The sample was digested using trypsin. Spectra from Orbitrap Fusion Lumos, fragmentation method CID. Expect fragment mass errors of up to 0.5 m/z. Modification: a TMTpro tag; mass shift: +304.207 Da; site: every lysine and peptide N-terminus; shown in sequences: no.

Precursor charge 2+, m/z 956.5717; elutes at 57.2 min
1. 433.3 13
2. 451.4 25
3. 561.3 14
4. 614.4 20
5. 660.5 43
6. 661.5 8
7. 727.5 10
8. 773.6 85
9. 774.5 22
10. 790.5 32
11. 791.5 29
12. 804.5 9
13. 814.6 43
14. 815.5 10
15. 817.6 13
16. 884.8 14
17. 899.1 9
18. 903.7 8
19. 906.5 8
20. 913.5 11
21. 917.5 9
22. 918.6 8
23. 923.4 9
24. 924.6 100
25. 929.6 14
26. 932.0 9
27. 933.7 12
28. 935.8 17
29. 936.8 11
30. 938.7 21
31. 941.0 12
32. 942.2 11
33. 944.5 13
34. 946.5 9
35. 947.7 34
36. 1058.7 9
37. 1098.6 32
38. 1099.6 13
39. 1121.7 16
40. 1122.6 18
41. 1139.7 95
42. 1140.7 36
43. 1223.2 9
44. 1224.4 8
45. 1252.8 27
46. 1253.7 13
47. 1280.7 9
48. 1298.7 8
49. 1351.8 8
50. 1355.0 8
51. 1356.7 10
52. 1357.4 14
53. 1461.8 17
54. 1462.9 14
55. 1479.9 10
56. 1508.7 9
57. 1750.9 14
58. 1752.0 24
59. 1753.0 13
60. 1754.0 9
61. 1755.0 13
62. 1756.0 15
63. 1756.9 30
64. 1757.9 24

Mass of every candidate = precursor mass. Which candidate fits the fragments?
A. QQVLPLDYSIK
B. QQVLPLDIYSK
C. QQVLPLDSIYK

C, QQVLPLDSIYK.

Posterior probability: 99%
Interpreted peaks: 451.4 is y1, 614.4 is y2, 727.5 is y3, 814.6 is y4, 929.6 is y5, 1139.7 is y7, 1252.8 is y8, 1351.8 is y9, 1479.9 is y10, 433.3 is b1, 561.3 is b2, 660.5 is b3, 773.6 is b4, 1098.6 is b7, 1298.7 is b9, 1461.8 is b10, 1121.7 is y7-H2O, 1122.6 is y7-NH3, 1280.7 is b9-H2O, 947.7 is precursor-H2O 2+, 661.5 is b3 13C, 774.5 is b4 13C, 815.5 is y4 13C, 1099.6 is b7 13C, 1140.7 is y7 13C, 1253.7 is y8 13C